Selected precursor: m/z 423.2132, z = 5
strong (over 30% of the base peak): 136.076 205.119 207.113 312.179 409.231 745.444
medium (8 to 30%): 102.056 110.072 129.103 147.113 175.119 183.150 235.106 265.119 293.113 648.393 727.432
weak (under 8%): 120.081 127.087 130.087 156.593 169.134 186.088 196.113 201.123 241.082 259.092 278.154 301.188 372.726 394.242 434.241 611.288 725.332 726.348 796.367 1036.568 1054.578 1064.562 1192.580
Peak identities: y1 +R at 175.119; y2 +H at 312.179; y2^2 at 156.593; y3 +P at 409.231; y3^2 at 205.119; y5 +SD at 611.288; y6 +N at 725.332; y7 +A at 796.367; b2 +AY at 235.106; a2 at 207.113; int AN at 186.088; int EE-18 at 241.082; int EE at 259.092; int YE-28 at 265.119; int YE at 293.113; immonium E at 102.056; immonium H at 110.072; immonium Y at 136.076
Best candidate: AYEEVEKKEPIANSDPHR (90%)
Calculated mass: 2111.0283 Da
Explained intensity: 64%
Bond coverage: 7 of 17
From protein: Sucrose-6-phosphate hydrolase (sacA, P07819)
Location: 12-29
Neutral mass: 2111.030 Da
Order taken from the database: A1-Y2, E3-I11, S14-D15

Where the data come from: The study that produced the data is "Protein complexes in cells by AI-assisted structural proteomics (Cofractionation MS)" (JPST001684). The analysed material came from Bacillus subtilis subsp. subtilis str. 168. Recorded for this sample: strain: 168. Protease for the digest: trypsin. The mass spectrometer was Q Exactive.